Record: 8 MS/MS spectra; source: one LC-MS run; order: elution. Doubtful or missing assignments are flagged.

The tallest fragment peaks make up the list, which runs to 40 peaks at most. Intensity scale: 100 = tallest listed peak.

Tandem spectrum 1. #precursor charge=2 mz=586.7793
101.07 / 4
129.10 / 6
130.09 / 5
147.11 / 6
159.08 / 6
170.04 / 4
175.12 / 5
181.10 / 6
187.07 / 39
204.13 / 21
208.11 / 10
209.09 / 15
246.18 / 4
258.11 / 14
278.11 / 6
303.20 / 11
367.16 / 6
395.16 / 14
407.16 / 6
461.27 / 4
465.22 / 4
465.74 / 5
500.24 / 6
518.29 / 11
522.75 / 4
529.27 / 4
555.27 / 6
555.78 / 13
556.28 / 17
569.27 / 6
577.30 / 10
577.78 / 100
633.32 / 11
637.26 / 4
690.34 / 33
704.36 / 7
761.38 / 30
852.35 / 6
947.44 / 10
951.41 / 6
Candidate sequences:
1. QPGEAGD(cam)SQVK 0.25
2. QPGEAGDSQVK(cam) 0.15
Marked peaks under the best match:
precursor-18^2 577.78
int. GE 187.07
y6 690.34
y7 761.38
b2-17 209.09
int. GEA 258.11
b4-17 395.16
y5 633.32
y9 947.44
b2-18 208.11
int. GE-28 159.08
y1-18 129.10
y1 147.11
y1-17 130.09
y10^2 522.75
y2 246.18
a1 101.07
y4 461.27

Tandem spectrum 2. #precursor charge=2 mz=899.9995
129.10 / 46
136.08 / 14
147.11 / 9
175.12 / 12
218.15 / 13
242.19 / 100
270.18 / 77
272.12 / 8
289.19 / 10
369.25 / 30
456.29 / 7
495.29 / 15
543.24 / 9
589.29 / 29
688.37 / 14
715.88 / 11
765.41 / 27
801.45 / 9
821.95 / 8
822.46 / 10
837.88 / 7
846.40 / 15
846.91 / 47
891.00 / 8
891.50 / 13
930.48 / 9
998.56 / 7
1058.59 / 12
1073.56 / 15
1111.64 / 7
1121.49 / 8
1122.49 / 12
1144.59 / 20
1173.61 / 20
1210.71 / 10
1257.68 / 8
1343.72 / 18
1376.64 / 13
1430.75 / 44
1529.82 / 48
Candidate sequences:
1. (cam)-VIVSGIDKELVGNEAAK 0.80
Marked peaks:
a2 242.19
b2 270.18
y15 1529.82
a1 129.10
y14 1430.75
b3 369.25
y6 589.29
y15^2 765.41
y11 1173.61
y13 1343.72
b5-18 495.29
y7 688.37
y2 218.15
y10 1058.59
y14^2 715.88
y3 289.19
b11 1210.71
y16^2+i 822.46
y9 930.48
y8 801.45
y1 147.11
y16^2 821.95
int. EAA 272.12
b9 998.56
b10 1111.64
b4 456.29

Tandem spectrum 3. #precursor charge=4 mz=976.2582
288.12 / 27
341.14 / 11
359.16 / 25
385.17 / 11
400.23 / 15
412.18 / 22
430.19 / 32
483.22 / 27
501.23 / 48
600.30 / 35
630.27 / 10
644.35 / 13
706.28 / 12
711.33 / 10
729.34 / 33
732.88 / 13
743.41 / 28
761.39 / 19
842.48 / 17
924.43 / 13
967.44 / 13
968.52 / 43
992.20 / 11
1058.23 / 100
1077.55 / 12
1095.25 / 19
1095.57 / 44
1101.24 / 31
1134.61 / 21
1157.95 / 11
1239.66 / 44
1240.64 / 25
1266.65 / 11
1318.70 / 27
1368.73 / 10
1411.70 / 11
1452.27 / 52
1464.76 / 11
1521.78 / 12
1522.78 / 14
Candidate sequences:
1. TDAAAAVEPTAPAVSAPVK(cm)PTVSFTPASPSSSSHVKPQR 0.30
Marked peaks:
b6 501.23
b23^2 1095.57
b7 600.30
b8 729.34
b5 430.19
b6-18 483.22
b3 288.12
b4 359.16
b5-18 412.18
y33^3 1134.61
y3 400.23
y14^2 732.88
y14 1464.76
y24-18^2 1266.65
b4-18 341.14
y26^2 1368.73
b8-18 711.33

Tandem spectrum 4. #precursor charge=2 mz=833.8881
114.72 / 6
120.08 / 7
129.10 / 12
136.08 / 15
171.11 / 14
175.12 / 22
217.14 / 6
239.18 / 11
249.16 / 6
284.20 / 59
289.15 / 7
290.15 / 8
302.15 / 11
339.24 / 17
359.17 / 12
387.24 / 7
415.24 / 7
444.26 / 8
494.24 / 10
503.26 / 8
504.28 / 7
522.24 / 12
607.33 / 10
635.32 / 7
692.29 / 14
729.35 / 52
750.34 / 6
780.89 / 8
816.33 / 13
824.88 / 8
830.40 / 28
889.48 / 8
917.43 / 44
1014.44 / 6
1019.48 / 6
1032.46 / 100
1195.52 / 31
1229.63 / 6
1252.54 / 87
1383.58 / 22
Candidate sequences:
1. IGLMGYN(deam)STPENVDR 0.99
Elemental formula: C70H111N19O26S; Precursor mass error: -3.1 ppm
Marked peaks:
y9 1032.46
y11 1252.54
b3 284.20
y6 729.35
y8 917.43
y10 1195.52
y7 830.40
y1 175.12
y12 1383.58
imm. Y 136.08
y12^2 692.29
b2 171.11
int. GLMG 359.17
int. GLM 302.15
a6 607.33
y4 503.26
y2 290.15
precursor-18^2 824.88
b4 415.24
a4 387.24
b6 635.32
b7 750.34
y9-18 1014.44

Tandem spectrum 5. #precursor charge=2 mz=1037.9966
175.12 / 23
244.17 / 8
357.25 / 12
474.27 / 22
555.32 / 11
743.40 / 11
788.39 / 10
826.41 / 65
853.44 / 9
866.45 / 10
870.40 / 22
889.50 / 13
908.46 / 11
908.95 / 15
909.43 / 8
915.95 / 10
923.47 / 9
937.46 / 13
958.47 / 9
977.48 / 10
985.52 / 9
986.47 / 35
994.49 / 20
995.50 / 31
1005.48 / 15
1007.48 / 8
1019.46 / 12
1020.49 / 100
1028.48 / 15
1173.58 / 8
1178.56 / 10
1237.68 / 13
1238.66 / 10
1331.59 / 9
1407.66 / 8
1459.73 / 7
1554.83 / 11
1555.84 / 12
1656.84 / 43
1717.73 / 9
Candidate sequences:
1. NEIRDIESGAMDASNNPLK as its M+1 isotope 0.60
Marked peaks:
precursor-18^2 1028.48
y3 357.25
y7 743.40
y17^2 915.95
b16 1717.73
b12 1331.59

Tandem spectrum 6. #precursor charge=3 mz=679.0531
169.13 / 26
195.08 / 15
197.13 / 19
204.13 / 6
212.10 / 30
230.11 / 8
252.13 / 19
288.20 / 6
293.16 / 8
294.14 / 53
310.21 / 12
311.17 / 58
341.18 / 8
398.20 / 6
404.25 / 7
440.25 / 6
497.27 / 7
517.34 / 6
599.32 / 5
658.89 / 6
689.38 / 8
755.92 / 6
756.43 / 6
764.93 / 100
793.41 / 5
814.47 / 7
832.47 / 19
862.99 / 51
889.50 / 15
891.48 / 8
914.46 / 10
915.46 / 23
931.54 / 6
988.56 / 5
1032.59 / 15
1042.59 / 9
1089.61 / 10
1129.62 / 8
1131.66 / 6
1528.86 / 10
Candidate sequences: no peptide assigned

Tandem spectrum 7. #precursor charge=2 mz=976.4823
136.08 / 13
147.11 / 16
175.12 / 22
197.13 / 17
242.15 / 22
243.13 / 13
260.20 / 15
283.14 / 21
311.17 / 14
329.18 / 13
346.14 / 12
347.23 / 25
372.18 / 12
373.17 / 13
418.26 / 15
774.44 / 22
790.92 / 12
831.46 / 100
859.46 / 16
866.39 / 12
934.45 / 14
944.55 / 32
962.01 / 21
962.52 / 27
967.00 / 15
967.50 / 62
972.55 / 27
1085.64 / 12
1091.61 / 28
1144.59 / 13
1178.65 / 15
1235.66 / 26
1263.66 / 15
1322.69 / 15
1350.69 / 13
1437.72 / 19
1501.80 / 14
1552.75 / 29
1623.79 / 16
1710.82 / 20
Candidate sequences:
1. AAVSADS(fo)SGSFIGGGELASLK 0.45
2. AAVSADSS(fo)GSFIGGGELASLK 0.40
3. AAVSADSSGS(fo)FIGGGELASLK 0.05
Marked peaks under the best match:
y9 831.46
y10 944.55
y16 1552.75
y11 1091.61
y13 1235.66
y3 347.23
b3 242.15
y8 774.44
y18 1710.82
y15 1437.72
y1 147.11
y17 1623.79
y14 1322.69
y12 1178.65
y2 260.20
y4 418.26
b4-18 311.17
b4 329.18
int. VSAD 373.17
int. EL 243.13

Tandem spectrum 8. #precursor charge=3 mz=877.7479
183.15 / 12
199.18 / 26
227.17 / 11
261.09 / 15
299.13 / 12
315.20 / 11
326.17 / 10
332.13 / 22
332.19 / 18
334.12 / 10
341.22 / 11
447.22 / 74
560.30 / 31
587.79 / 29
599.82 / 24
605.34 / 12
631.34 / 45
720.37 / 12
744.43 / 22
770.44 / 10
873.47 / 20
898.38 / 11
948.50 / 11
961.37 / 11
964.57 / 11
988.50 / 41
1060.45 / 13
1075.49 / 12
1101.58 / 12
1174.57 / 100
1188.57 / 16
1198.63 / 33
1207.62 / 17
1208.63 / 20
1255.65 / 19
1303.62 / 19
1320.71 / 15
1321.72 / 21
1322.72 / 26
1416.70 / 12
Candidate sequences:
1. TM(ox)C(cam)TFLGASTQLEPEDLDLSMVR as its M+1 isotope 0.90
Elemental formula: C110H180N28O40S3
Marked peaks:
y10 1174.57
y10^2 587.79
y11 1303.62
y6 720.37
y12 1416.70
y5 605.34
b8 898.38

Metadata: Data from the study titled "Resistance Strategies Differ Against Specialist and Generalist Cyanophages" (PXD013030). The protein sample was treated with trypsin for digestion. How were the spectra acquired? On Q Exactive, using HCD.